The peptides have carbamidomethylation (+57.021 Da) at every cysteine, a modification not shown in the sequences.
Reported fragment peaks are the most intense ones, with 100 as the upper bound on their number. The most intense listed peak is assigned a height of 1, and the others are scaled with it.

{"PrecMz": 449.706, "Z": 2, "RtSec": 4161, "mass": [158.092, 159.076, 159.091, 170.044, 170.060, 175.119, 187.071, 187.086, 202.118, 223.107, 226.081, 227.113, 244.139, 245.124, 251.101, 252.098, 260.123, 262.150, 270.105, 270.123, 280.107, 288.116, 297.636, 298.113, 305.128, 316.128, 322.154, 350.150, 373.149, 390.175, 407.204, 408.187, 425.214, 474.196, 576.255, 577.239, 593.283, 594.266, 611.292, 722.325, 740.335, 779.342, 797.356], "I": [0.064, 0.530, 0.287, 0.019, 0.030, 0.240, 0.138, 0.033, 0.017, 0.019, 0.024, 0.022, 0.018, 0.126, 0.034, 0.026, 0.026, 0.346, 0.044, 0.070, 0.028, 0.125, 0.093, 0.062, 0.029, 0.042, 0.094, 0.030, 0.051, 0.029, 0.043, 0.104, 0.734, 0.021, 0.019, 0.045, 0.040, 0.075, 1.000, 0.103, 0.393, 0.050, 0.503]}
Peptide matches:
#1 TGEWYSR 99%
Modifications: none
Chemical formula: C40H55N11O13
Monoisotopic mass: 897.3981 Da
Matched intensity: 93%
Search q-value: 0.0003
Measured neutral mass: 897.397 Da
Order not shown by the fragments: none
Labelled peaks: 611.292 is y4 | 425.214 is y3 | 159.076 is b2 | 797.356 is y6 | 740.335 is y5 | 262.150 is y2 | 159.091 is Imm-W | 175.119 is y1 | 187.071 is int(GE) | 245.124 is y2-NH3 | 288.116 is b3 | 408.187 is y3-NH3 | 722.325 is y5-H2O | 322.154 is int(WY-CO) | 297.636 is y4-NH3^2 | 594.266 is y4-NH3 | 158.092 is y1-NH3 | 373.149 is int(GEW) | 779.342 is y6-H2O | 270.105 is b3-H2O | 407.204 is y3-H2O | 316.128 is int(EW) | 593.283 is y4-H2O | 251.101 is int(YS) | 350.150 is int(WY) | 390.175 is y6-H2O^2 | 260.123 is a3 | 474.196 is b4 | 223.107 is int(YS-CO) | 244.139 is y2-H2O

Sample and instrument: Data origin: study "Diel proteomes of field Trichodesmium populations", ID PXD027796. Sample conditions: organism: Trichodesmium; material: colonies of mixed morphology; setting: open ocean surface, subtropical Atlantic; extract: SDS protein extract, tryptic digest. Proteins were cut into peptides with trypsin. For these measurements the instrument was Q Exactive HF.